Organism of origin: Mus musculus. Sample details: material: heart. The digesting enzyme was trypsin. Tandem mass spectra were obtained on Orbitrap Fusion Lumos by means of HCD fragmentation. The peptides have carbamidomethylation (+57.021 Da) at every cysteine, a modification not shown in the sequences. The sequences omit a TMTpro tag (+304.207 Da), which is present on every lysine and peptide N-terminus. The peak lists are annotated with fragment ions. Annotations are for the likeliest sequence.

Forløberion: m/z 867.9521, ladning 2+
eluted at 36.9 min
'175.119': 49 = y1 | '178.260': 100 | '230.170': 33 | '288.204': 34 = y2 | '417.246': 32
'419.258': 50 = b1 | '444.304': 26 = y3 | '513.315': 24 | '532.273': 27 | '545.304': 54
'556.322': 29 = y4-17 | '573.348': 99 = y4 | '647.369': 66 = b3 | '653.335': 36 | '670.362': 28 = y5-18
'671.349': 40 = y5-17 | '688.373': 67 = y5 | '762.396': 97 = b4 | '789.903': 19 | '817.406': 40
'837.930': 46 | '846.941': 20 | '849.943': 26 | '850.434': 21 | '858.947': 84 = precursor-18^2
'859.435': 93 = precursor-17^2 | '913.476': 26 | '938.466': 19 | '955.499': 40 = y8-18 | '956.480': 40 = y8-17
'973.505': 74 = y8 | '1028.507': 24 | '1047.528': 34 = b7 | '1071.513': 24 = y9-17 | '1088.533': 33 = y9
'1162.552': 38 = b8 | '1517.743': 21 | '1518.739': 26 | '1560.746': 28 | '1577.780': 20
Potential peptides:
1. NLDDGIDDERLR, probability 0.99
PTMs: only the fixed ones | Formula: C65[13C]7H120N20[15N]2O27 | Precursor error: +1.6 ppm | Matched intensity: 62% | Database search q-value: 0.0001